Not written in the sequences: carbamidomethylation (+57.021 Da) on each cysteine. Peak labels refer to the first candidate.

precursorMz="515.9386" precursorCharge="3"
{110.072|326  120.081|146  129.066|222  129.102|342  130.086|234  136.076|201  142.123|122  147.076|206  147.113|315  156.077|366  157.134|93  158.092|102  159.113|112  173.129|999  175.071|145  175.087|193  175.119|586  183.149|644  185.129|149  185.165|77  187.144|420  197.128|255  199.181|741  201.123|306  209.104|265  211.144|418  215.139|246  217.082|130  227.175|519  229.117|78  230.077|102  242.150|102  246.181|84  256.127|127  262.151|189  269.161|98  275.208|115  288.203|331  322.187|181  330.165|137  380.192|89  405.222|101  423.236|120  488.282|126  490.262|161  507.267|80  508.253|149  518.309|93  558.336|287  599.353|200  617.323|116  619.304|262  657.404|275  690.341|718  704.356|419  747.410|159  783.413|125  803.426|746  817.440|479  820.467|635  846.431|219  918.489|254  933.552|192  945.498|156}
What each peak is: imm H at 110.072, y1 at 156.077, b2 at 209.104, y2 at 269.161, b3 at 322.187, y3-NH3 at 380.192, b4-H2O at 405.222, b4 at 423.236, y4-H2O at 507.267, y4-NH3 at 508.253, b5-H2O at 518.309
Plausible peptides: {"AHITLEDQIQQIH": 0.85}
Molecular formula: C67H108N20O22
Mass error: -0.5 ppm
Bonds covered: 5 of 12
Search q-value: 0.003
Neutral mass: 1544.794 Da
Stretches of unproven order: A1-H2, L5-Q11

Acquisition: Species in the dataset: Spodoptera frugiperda and Trichoplusia ni. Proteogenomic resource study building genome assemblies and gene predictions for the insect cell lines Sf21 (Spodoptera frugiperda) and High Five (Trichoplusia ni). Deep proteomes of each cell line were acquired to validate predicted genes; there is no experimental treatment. Sample details: strain: Sf21; material: cells; extract: tryptic peptides, high pH reversed-phase prefractionated; method: MaxQuant Andromeda peak list, HCD FTMS. Protein cleavage by trypsin. These are deconvoluted peaks, so an ion of higher charge, the precursor included, can appear at its 1+ m/z.